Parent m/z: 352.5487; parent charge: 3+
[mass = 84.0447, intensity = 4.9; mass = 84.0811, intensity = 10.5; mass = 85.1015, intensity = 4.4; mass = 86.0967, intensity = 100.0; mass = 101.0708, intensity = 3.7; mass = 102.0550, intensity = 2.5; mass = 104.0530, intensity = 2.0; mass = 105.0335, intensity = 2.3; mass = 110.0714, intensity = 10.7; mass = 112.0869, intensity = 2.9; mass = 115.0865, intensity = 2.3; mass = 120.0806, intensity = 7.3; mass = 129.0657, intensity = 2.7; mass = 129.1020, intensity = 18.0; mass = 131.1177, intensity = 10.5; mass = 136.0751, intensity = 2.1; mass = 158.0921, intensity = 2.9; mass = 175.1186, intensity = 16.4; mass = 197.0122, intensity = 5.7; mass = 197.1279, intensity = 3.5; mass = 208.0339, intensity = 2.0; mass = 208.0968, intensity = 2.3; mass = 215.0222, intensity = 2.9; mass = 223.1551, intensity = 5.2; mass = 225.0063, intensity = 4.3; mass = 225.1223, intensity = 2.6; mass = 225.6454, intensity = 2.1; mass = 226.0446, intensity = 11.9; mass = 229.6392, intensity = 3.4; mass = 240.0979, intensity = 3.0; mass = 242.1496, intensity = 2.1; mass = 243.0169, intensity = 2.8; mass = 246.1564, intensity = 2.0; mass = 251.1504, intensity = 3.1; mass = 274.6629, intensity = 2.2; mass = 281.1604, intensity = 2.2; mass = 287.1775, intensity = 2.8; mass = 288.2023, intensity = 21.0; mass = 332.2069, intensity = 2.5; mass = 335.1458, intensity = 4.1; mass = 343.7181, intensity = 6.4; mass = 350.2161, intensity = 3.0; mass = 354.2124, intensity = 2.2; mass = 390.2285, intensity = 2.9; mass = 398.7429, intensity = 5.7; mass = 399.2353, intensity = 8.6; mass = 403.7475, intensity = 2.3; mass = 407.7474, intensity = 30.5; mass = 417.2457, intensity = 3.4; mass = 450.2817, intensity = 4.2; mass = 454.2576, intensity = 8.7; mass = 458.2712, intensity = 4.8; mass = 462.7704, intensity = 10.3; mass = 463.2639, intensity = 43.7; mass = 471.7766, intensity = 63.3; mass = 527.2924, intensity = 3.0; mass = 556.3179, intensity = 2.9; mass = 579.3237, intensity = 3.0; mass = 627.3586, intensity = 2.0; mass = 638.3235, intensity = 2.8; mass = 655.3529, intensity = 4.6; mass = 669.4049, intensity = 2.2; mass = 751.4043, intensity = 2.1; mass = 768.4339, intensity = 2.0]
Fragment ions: 175.1186 (y1) | 288.2023 (y2) | 417.2457 (y3) | 287.1775 (y4++) | 343.7181 (y5++) | 407.7474 (y6++) | 471.7766 (y7++) | 242.1496 (b2) | 768.4339 (b6) | 158.0921 (y1-NH3) | 399.2353 (y3-H2O) | 556.3179 (y4-NH3) | 669.4049 (y5-NH3) | 398.7429 (y6-H2O++) | 462.7704 (y7-H2O++) | 463.2639 (y7-NH3++) | 225.1223 (b2-NH3) | 751.4043 (b6-NH3) | 527.2924 (internal QLRE) | 84.0447 (imm. E-H2O) | 86.0967 (imm. L/I) | 101.0708 (imm. Q) | 102.0550 (imm. E) | 112.0869 (imm. R-NH3)
Call: LQQLRELR
Est. probability: 0.99
Competing matches: n/a
PTMs: none
Elemental formula: C45H82N16O13
Backbone bonds with an ion: 7 of 7
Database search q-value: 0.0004
Precursor neutral mass: 1054.624 Da

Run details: The study's record names Homo sapiens and Mus musculus. The peptides result from digestion with trypsin. The mass spectrometer was Q Exactive.